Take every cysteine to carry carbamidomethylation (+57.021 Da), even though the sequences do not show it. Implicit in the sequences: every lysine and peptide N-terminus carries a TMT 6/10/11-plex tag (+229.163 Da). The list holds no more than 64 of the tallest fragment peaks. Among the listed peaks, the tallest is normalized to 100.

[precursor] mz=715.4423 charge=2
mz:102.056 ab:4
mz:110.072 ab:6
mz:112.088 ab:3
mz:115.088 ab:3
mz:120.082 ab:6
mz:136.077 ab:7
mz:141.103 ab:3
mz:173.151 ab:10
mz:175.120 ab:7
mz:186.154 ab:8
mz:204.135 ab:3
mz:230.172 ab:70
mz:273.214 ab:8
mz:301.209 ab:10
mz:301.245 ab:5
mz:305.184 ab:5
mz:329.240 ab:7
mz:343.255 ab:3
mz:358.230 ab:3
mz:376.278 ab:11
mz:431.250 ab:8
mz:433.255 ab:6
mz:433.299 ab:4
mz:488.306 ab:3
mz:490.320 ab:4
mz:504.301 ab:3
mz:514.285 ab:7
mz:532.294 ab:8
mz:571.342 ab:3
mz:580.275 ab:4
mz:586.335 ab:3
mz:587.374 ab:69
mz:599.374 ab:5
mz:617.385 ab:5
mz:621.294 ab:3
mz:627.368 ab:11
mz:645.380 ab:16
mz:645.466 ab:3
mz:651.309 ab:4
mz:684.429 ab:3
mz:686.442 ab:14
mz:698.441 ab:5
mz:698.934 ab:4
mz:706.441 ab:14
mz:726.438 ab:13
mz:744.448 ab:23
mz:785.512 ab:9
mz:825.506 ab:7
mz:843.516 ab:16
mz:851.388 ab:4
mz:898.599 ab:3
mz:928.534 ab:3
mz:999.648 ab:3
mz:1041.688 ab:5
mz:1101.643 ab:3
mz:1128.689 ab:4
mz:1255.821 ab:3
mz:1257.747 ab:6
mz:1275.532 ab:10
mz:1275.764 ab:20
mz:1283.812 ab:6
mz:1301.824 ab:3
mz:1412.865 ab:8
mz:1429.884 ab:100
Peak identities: 1101.643 (y7+); 329.240 (b1+); 571.342 (b3+); 684.429 (b4+); 1041.688 (b5+); 1283.812 (b7+); 301.245 (a1+); 1255.821 (a7+); 706.441 (precursor-H2O++); 1429.884 (precursor+); 102.056 (imm(E)); 230.172 (tag ion)
Peptide: VQNIKLEQ
Chance of being right: 90%
Calculated mass: 1428.8706 Da | Error: -0.4 ppm | Explained intensity: 35% | Cleavages seen: 5 of 7 | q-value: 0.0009 | Protein: Probable extra-cytoplasmic solute receptor (H16_A0592, Q0KE31) | Protein positions: 315-322 | Organism: Cupriavidus necator

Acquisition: Source organism: Cupriavidus necator H16. Experimental condition: strain: H16; material: cells. Digestion enzyme: trypsin. MS used: Q Exactive. Charge deconvolution was applied to those fragments whose charge was readable.